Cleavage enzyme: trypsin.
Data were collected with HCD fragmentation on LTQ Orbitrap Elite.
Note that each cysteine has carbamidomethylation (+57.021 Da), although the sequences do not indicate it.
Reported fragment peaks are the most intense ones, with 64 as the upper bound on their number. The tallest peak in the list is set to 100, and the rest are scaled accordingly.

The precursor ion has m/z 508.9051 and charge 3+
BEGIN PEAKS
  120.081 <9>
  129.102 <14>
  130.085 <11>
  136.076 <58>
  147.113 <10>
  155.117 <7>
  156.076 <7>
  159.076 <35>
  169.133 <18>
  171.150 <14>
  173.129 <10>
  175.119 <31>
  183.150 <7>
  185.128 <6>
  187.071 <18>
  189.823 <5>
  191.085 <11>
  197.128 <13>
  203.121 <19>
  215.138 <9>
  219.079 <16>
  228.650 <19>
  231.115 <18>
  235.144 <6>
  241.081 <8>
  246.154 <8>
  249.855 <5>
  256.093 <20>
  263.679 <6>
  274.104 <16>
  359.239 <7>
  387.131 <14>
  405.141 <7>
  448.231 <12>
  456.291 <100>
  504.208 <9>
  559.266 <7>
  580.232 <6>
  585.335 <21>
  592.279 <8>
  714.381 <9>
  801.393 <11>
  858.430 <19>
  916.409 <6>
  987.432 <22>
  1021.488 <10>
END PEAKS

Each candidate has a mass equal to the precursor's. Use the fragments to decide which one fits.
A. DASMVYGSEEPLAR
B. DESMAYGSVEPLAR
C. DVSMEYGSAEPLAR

A, peptide DASMVYGSEEPLAR.

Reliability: firm
Peak labels: y_1 175.12; y_2 246.15; y_3 359.24; y_4 456.29; y_4^2 228.65; y_5 585.34; y_6 714.38; y_8 858.43; y_9 1021.49; b_2 187.07; b_3 274.10; b_4 405.14; b_5 504.21; b_3-H2O 256.09; b_4-H2O 387.13; a_2 159.08; internal LA 185.13; internal SM-CO 191.09; internal MV-CO 203.12; internal SM 219.08; internal MV 231.12; Imm-Y 136.08